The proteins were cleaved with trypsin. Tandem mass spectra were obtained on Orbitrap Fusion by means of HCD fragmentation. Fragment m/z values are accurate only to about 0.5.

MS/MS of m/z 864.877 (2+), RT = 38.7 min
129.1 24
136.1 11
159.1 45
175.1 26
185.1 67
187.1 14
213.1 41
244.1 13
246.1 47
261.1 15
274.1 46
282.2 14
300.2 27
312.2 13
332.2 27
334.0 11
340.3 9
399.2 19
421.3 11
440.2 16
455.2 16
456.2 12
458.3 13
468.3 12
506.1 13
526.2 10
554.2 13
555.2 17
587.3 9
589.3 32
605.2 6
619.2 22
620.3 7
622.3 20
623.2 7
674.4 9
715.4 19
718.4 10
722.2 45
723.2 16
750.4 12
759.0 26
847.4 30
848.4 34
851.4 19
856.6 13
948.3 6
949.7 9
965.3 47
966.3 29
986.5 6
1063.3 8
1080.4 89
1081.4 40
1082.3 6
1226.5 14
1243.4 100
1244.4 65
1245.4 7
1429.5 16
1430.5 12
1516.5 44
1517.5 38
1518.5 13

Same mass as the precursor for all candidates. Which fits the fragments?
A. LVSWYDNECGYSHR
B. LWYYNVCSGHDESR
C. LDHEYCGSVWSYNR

Best fit: A

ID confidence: confident, 99%
Annotated peaks: 136.1 (Imm-Y) | 159.1 (Imm-W) | 175.1 (y1) | 185.1 (a2) | 213.1 (b2) | 282.2 (b3-H2O) | 300.2 (b3) | 312.2 (y2) | 399.2 (y3) | 458.3 (a4) | 468.3 (b4-H2O) | 619.2 (y5) | 620.3 (y5 iso1) | 622.3 (y10²⁺) | 715.4 (y11²⁺) | 722.2 (y6) | 723.2 (y6 iso1) | 759.0 (y12²⁺) | 851.4 (y7) | 948.3 (y8-NH3) | 965.3 (y8) | 966.3 (y8 iso1) | 1063.3 (y9-NH3) | 1080.4 (y9) | 1081.4 (y9 iso1) | 1226.5 (y10-NH3) | 1243.4 (y10) | 1244.4 (y10 iso1) | 1429.5 (y11) | 1430.5 (y11 iso1) | 1516.5 (y12) | 1517.5 (y12 iso1)